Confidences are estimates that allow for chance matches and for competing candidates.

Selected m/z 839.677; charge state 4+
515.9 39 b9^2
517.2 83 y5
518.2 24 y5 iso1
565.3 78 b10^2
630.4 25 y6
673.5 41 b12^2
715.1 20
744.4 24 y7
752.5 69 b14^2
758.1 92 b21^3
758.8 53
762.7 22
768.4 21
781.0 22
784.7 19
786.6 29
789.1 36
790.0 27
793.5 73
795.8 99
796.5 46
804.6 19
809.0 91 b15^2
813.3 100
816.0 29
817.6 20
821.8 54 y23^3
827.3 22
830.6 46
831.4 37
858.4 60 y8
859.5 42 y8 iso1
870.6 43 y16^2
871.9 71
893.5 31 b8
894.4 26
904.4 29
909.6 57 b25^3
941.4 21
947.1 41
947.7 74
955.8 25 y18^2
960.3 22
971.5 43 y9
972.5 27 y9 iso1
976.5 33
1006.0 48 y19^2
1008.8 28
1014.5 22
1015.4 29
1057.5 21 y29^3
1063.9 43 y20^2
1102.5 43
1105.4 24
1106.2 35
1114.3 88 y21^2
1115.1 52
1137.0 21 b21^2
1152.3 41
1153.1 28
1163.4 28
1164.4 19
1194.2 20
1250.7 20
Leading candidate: ADKDNHVLHVTDTGIGMTHNDLINNLGTIAR [very strong, 99%]
PTMs: none
Formula: C141H231N45O48S
Monoisotopic mass: 3354.6739 Da
Intensity explained: 45%
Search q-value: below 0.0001
Order not shown by the fragments: A1-D2, K3-L8, G16-D21, G27-R31

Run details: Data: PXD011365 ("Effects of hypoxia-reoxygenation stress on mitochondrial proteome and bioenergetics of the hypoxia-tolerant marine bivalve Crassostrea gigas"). Species of origin: Magallana gigas. The sample: material: gill mitochondria; extract: phosphoprotein-enriched mitochondrial proteins. Peptides were produced with trypsin as the protease. Low-resolution MS/MS; allow 0.5 m/z on fragment masses.